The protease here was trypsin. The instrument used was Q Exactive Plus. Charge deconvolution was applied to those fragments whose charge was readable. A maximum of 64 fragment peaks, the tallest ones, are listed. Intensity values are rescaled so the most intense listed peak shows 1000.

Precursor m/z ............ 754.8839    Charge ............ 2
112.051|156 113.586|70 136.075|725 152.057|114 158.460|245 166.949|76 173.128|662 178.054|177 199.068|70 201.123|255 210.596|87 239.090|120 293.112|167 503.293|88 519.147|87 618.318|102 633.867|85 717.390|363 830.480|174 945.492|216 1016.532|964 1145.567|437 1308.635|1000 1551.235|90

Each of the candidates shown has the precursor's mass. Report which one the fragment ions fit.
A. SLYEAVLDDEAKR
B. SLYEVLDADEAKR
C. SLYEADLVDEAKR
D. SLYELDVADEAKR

Option C, SLYEADLVDEAKR. Matches among the b and y ions: 7 for A, 6 for B, 9 for C and 6 for D.

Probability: 99%
Marked peaks: 136.075: immonium Y, 173.128: a2, 201.123: b2, 293.112: int YE, 503.293: y4, 618.318: y5, 717.390: y6, 830.480: y7, 945.492: y8, 1016.532: y9, 1145.567: y10, 1308.635: y11